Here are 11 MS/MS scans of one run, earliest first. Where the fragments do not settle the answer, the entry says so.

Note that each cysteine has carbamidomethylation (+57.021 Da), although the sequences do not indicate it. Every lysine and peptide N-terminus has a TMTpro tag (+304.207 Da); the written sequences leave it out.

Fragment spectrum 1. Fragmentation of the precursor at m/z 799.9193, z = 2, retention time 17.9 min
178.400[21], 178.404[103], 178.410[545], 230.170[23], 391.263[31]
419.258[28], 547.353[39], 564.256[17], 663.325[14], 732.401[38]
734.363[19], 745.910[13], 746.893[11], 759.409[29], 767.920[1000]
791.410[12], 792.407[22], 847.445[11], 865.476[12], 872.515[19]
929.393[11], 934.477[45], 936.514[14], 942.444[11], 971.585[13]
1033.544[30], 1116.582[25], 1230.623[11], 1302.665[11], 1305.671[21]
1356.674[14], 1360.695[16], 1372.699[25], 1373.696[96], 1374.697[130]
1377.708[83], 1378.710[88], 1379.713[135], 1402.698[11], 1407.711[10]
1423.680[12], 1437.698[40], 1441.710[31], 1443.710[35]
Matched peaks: y5 (564.256); y6 +V (663.325); y7 +A (734.363); y8 +I (847.445); y9 +S (934.477); y10 +V (1033.544); b1 +N (419.258); b5 (865.476); b6 +A (936.514); y11-CH4SO (1116.582); b6-CH4SO (872.515); b7-CH4SO (971.585); b10-H2O (1305.671); a1 (391.263); precursor-CH4SO++ (767.920); precursor-NH3++ (791.410)
Leading candidate: NM(ox)VSIAVGCATR - 90%
Formula: C59[13C]7H116N18[15N]2O21S2
Precursor error: -0.0 ppm
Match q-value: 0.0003
Termini: one end was not made by the enzyme
Order not fixed by the main ion series: G8-R12

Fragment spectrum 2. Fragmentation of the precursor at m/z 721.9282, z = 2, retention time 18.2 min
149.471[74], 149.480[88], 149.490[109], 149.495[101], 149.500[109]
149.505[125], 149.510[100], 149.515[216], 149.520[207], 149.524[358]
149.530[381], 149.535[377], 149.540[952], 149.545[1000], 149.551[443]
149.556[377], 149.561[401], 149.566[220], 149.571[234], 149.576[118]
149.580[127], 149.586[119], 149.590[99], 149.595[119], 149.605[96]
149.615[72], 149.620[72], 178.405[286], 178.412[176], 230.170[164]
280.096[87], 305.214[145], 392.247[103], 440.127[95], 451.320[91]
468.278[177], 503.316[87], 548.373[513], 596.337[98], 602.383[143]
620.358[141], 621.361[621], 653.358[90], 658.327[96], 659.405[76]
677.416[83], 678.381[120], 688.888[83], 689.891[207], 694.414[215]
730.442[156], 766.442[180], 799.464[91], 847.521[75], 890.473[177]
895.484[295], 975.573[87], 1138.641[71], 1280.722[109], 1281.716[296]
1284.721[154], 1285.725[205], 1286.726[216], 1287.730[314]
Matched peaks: y1 +K (451.320); y2 +P (548.373); y3 +E (677.416); y5 +GI (847.521); y6 +Q (975.573); b1 +Y (468.278); b2 +Q (596.337); b3 +G (653.358); b4 +I (766.442); b5 +E (895.484); y3-H2O (659.405); tag ion (305.214)
Leading candidate: YQGIEPK - 80%

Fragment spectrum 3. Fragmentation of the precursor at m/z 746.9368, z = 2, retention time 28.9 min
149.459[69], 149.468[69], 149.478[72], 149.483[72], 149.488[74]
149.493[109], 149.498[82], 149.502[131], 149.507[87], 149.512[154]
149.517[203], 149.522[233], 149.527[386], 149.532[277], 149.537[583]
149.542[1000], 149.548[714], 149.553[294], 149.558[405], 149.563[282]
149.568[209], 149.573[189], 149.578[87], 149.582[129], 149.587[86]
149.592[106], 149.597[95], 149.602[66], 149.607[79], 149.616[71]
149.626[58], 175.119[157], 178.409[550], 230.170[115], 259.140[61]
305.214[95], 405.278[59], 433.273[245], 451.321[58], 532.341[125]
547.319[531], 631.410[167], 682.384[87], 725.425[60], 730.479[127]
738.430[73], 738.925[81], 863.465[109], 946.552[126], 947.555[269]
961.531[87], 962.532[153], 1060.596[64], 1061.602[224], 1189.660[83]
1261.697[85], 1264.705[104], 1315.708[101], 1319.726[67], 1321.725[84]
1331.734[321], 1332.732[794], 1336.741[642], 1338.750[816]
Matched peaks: y1 +R (175.119); y5 (547.319); y9 (961.531); y10 +V (1060.596); b1 +Q (433.273); b2 +V (532.341); b3 +V (631.410); b4 +V (730.479); b6 +TD (946.552); y2-NH3 (259.140); a1 (405.278); tag ion (305.214)
Leading candidate: QVVVTDLSATR - 85%
Formula: C58[13C]7H114N16[15N]2O21
Precursor error: +0.6 ppm
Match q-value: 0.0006
Termini: one end was not made by the enzyme
Order not fixed by the main ion series: T5-D6, L7-T10

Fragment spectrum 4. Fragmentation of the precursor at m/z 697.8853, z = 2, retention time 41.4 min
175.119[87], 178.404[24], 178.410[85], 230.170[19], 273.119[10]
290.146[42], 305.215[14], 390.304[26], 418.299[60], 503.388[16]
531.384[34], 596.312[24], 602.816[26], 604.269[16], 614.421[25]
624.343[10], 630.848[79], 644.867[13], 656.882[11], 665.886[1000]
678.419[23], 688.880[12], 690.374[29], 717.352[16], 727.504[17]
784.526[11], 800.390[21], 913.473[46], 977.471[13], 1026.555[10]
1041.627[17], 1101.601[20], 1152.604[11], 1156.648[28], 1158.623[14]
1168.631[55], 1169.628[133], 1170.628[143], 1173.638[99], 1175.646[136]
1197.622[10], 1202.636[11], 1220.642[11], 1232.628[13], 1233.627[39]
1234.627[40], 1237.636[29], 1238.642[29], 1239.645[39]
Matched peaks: y1 +R (175.119); y2 +D (290.146); y5 +GQE (604.269); y6 +L (717.352); y8 +LM(ox) (977.471); b1 +L (418.299); b2 +L (531.384); b3 +M(ox) (678.419); b8 (1220.642); y2-NH3 (273.119); y7-CH4SO (800.390); y8-CH4SO (913.473); b3-CH4SO (614.421); b4-CH4SO (727.504); b5-CH4SO (784.526); b7-CH4SO (1041.627); b8-CH4SO (1156.648); b8-H2O (1202.636); a1 (390.304); a2 (503.388); precursor-CH4SO++ (665.886); precursor-H2O++ (688.880); tag ion (305.215)
Leading candidate: LLM(ox)LGQEDR - 85%
Formula: C53[13C]7H104N14[15N]2O19S
Precursor error: +0.0 ppm
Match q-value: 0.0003
Termini: one end was not made by the enzyme
Order not fixed by the main ion series: G5-E7

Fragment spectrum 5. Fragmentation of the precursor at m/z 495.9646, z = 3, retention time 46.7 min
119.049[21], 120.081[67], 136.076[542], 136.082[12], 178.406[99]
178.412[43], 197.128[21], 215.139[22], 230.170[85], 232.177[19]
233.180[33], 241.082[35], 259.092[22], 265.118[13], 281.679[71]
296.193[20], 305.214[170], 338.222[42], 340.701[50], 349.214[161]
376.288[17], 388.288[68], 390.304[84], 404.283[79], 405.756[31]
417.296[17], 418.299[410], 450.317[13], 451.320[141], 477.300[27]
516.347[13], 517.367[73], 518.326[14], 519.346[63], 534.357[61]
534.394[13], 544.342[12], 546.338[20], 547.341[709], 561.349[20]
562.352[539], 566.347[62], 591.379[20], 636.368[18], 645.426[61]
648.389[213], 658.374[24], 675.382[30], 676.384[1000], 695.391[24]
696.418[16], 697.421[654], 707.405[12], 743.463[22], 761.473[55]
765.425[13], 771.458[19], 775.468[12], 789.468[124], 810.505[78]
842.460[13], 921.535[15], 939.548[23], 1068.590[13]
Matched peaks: y1 +K (451.320); y2 +T(-h2o) (534.357); y3 +Y (697.421); y3++ (349.214); y4 +L (810.505); y4++ (405.756); y5 +E (939.548); y6 +E (1068.590); b1 +L (418.299); b2 +E (547.341); b3 +E (676.384); b4 +L (789.468); y2-H2O (516.347); y3-NH3++ (340.701); y5-H2O (921.535); b3-H2O (658.374); b4-H2O (771.458); a1 (390.304); a2 (519.346); a3 (648.389); a4 (761.473); internal-EE-H2O (241.082); internal-EE (259.092); imm. Y (136.076); tag ion (305.214)
Leading candidate: LEELYT(-h2o)K - 90%
Formula: C57[13C]14H114N10[15N]4O19
Precursor error: -1.1 ppm
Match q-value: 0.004
Order not fixed by the main ion series: none

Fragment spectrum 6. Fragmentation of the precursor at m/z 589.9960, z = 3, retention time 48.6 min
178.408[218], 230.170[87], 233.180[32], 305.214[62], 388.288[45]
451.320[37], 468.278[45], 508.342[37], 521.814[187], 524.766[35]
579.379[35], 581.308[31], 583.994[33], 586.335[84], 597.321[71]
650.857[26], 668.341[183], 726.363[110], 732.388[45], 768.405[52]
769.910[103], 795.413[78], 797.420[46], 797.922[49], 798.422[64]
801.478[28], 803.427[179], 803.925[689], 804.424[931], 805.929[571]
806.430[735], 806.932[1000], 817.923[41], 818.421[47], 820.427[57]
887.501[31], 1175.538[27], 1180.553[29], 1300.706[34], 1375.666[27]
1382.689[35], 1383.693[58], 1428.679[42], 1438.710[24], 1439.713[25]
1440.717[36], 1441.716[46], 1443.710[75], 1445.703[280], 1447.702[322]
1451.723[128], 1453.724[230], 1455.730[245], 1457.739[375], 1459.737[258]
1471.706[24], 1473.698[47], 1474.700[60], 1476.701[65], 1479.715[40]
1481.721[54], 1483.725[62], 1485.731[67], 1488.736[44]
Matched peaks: none made
Leading candidate: unidentified

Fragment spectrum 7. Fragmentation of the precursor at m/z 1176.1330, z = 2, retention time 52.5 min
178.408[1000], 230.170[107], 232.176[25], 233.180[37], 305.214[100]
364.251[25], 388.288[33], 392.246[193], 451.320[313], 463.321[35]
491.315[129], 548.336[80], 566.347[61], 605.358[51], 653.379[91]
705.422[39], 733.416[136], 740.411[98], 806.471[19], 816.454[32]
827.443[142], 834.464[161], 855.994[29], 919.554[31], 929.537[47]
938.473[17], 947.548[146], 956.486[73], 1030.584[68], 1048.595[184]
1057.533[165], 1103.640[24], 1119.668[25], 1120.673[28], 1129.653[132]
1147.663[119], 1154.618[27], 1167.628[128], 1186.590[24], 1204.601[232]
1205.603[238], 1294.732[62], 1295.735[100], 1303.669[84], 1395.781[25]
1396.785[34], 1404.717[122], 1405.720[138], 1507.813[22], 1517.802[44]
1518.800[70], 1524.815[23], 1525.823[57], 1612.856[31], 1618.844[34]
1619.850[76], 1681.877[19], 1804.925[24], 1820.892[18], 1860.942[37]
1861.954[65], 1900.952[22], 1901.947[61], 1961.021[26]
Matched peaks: y1 +K (451.320); y2 +D (566.347); y3 +S (653.379); y4 +S (740.411); y5 +S (827.443); y6 +E (956.486); y7 +T (1057.533); y8 +F (1204.601); y9 +V (1303.669); y10 +T (1404.717); y11 +L (1517.802); y12 +T (1618.844); y15 +GGQ (1860.942); b1 +S (392.246); b2 +V (491.315); b3 +G (548.336); b4 +G (605.358); b5 +Q (733.416); b6 +T (834.464); b7 +L (947.548); b8 +T (1048.595); b9 +V (1147.663); b10 +F (1294.732); b11 +T (1395.781); b12 +E (1524.815); b16 (1900.952); y6-H2O (938.473); y8-H2O (1186.590); b6-H2O (816.454); b7-H2O (929.537); b8-H2O (1030.584); b9-H2O (1129.653); a1 (364.251); a2 (463.321); a5 (705.422); a6 (806.471); a7 (919.554); a9 (1119.668); precursor-NH3++ (1167.628); tag ion (305.214); a9 iso1 (1120.673); y8 iso1 (1205.603); b11 iso1 (1396.785); y10 iso1 (1405.720); y11 iso1 (1518.800); y15 iso1 (1861.954)
Leading candidate: SVGGQTLTVFTESSSDK - 99%
Formula: C89[13C]14H169N21[15N]4O36
Precursor error: +0.1 ppm
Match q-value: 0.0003
Termini: one end was not made by the enzyme
Order not fixed by the main ion series: none

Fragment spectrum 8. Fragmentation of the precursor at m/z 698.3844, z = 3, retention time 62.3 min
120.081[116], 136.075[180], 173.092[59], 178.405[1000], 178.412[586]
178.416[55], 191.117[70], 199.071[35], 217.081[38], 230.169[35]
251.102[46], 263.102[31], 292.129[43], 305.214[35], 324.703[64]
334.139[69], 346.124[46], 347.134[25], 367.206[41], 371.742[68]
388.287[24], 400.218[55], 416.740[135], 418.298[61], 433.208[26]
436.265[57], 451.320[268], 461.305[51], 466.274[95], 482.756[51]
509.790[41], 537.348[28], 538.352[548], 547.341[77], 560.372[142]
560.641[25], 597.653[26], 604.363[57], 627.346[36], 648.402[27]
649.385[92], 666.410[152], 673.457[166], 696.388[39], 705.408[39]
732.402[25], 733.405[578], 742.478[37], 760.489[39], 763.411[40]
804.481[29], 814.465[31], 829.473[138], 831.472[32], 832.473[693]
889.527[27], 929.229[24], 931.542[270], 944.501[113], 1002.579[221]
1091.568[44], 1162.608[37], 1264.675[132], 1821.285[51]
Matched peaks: y1 +K (451.320); y2 +S (538.352); y3 +Q (666.410); y4 +Y (829.473); y5 +D (944.501); y6 +F (1091.568); y7 +A (1162.608); b1 +L (418.298); b2 +Q(deam) (547.341); b3 +G (604.363); b4 +E (733.405); b5 +V (832.473); b6 +V (931.542); b7 +A (1002.579); b9 +FD (1264.675); y3-H2O (648.402); y3-NH3 (649.385); y3-H2O++ (324.703); b5-H2O (814.465); a4 (705.408); a5 (804.481); internal-FD (263.102); internal-YQ (292.129); internal-AFD (334.139); internal-VAFD (433.208); imm. F (120.081); imm. Y (136.075); tag ion (305.214)
Leading candidate: LQ(deam)GEVVAFDYQSK - 99%
Formula: C83[13C]14H151N17[15N]4O29
Precursor error: -1.1 ppm
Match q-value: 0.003
Order not fixed by the main ion series: none

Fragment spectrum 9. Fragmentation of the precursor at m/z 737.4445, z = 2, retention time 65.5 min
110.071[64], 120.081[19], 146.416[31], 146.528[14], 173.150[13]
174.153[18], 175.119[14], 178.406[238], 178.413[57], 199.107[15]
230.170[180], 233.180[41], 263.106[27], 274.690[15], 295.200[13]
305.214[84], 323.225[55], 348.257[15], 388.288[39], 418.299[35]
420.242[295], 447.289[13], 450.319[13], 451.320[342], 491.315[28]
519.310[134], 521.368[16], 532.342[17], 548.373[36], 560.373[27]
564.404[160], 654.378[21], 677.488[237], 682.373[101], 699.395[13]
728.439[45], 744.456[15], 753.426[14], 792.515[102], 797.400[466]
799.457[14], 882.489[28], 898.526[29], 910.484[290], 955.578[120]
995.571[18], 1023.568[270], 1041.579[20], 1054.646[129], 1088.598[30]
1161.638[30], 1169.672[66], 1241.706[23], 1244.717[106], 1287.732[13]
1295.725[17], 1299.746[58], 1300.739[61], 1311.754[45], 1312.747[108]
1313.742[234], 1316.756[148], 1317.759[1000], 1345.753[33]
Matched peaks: y1 +K (451.320); y2 +L (564.404); y3 +L (677.488); y4 +D (792.515); y5 +Y (955.578); y6 +V (1054.646); b1 +D (420.242); b2 +V (519.310); b3 +Y (682.373); b4 +D (797.400); b5 +L (910.484); b6 +L (1023.568); a2 (491.315); a3 (654.378); a5 (882.489); a6 (995.571); precursor-H2O++ (728.439); tag ion (305.214)
Leading candidate: DVYDLLK - 99%
Formula: C56[13C]14H114N10[15N]4O19
Precursor error: +0.6 ppm
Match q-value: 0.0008
Termini: one end was not made by the enzyme
Order not fixed by the main ion series: none

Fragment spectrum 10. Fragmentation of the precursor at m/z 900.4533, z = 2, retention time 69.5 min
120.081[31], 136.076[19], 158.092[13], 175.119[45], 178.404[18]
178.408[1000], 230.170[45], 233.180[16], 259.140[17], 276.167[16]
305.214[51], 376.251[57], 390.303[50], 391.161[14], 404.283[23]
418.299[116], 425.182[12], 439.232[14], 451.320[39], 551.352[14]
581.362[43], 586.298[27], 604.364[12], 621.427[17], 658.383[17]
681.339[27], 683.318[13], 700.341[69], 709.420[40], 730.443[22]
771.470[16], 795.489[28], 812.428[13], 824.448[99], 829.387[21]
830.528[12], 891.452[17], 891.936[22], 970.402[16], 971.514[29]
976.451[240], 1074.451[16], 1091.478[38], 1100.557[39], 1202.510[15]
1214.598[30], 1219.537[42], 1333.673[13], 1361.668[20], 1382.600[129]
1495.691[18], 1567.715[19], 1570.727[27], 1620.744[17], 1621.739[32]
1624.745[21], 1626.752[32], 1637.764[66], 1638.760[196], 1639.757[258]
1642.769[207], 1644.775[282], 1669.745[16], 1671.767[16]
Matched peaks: y1 +R (175.119); y2 +T (276.167); y3 +Y (439.232); y4 +F (586.298); y5 +N (700.341); y6 +E (829.387); y7 +F (976.451); y8 +D (1091.478); y9 +Q (1219.537); y10 +Y (1382.600); b1 +L (418.299); b2 +Y (581.362); b3 +Q (709.420); b4 +D (824.448); b5 +F (971.514); b6 +E (1100.557); b7 +N (1214.598); b8 +F (1361.668); y1-NH3 (158.092); y2-NH3 (259.140); y5-NH3 (683.318); y8-NH3 (1074.451); y9-NH3 (1202.510); a1 (390.303); a8 (1333.673); precursor-H2O++ (891.452); precursor-NH3++ (891.936); internal-QDF (391.161); internal-NFY (425.182); imm. F (120.081); imm. Y (136.076); tag ion (305.214)
Leading candidate: LYQDFENFYTR - 99%
Formula: C78[13C]7H119N17[15N]2O24
Precursor error: +3.9 ppm
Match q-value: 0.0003
Termini: one end was not made by the enzyme
Order not fixed by the main ion series: none

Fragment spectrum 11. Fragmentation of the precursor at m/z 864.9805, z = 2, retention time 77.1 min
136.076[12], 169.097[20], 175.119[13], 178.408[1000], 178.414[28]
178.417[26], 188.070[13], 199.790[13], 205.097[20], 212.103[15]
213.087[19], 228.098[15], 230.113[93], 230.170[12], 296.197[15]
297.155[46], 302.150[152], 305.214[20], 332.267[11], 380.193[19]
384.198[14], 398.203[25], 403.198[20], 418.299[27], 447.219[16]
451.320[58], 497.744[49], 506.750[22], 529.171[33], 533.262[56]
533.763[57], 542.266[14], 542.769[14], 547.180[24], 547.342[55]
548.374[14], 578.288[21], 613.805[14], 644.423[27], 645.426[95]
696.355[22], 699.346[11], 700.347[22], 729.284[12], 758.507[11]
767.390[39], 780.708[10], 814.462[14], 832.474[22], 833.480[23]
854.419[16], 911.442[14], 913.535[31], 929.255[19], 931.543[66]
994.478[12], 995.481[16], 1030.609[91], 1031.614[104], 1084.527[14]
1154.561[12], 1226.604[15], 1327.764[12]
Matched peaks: y1 +W (205.097); y2 +P (302.150); y3 +T (403.198); y6 +PAQ (699.346); b1 +I (418.299); b2 +E (547.342); b5 +PST (832.474); b6 +V (931.543); b7 +V (1030.609); b5-H2O (814.462); b6-H2O (913.535); tag ion (305.214); b5 iso1 (833.480); b7 iso1 (1031.614)
Leading candidate: IEPSTVVPAQTPW - 99%
Formula: C74[13C]7H126N16[15N]2O23
Precursor error: +2.6 ppm
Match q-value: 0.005
Termini: one end was not made by the enzyme
Order not fixed by the main ion series: P3-T5, P8-Q10

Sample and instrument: Taxonomy: Homo sapiens. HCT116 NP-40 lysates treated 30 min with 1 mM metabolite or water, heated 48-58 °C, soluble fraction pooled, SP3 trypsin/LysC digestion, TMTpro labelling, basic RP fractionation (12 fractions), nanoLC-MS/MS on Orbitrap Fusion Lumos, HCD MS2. The sample: strain: HCT116; material: cell lysate; extract: soluble fraction after 48-58 °C heat gradient; multiplexed treatments: water control, O-acetyl-ADP-ribose, ADP-ribose, nicotinamide, NAD, AMP (1 mM each). Digestion protease: trypsin. Fragmentation: HCD; instrument: Orbitrap Fusion Lumos.